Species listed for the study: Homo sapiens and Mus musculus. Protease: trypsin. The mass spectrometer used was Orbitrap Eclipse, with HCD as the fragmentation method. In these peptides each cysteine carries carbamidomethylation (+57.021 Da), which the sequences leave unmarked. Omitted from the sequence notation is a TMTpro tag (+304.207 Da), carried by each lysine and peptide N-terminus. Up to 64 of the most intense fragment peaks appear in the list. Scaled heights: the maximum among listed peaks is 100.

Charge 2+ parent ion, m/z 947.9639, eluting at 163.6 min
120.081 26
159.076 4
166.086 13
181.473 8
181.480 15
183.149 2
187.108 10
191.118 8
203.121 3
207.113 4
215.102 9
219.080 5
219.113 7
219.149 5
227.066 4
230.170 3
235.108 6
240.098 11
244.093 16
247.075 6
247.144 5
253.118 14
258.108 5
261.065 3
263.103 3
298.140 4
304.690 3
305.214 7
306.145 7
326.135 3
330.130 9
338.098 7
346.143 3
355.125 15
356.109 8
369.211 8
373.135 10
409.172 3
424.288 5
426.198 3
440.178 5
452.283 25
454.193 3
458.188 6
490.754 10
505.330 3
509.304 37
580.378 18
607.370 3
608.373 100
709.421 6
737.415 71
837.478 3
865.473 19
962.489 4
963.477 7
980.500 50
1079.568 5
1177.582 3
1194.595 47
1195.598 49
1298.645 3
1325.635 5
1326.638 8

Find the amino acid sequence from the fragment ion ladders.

Neutral mass 1893.913 Da (precursor m/z 947.9639, 2+).

b series from the N-terminal end, starting value H+ (1.007):
b1 452.283: +451.276 = F with the terminal +304.21
b2 509.304: +57.021 = G
b3 608.373: +99.069 = V
b4 737.415: +129.042 = E
b5 865.473: +128.058 = Q
b6 980.500: +115.027 = D
b7 1079.568: +99.068 = V
b8 1194.595: +115.027 = D
b9 1325.635: +131.040 = M
From the last b ion to the whole peptide (MH+, less water): 551.27 = an open gap

Reading, N- to C-terminus: FGVEQDVDM{551.27} (unresolved stretches are given as masses).

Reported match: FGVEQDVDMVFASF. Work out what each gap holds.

551.27 Da is VFASF, whose residues add up to 551.274.
Its calculated mass is 1893.914 Da, and the precursor gives 1893.913.

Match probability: 0.99
Annotated peaks: b3 (608.37), b4 (737.42), b6 (980.50), b8 iso1 (1195.60), b8 (1194.60), b2 (509.30), immonium F (120.08), b1 (452.28), b5 (865.47), a3 (580.38), int. QD (244.09), int. EQD-H2O (355.13), y2 (253.12), y1 (166.09), int. EQ-H2O (240.10), int. DV-CO (187.11), int. EQD (373.14), int. DVD (330.13), int. DV (215.10), int. FA-CO (191.12), b9 iso1 (1326.64), int. FA (219.11), intact tag (305.21), y3-H2O (306.15), b6-NH3 (963.48), int. QDVD (458.19), y2-H2O (235.11), int. DM (247.08), a4 (709.42), a1 (424.29), b7 (1079.57), int. DM-CO (219.08), int. VF-CO (219.15), b9 (1325.64), int. EQ (258.11), int. VF (247.14), int. AS (159.08), b6-H2O (962.49), a5 (837.48), int. VDM (346.14)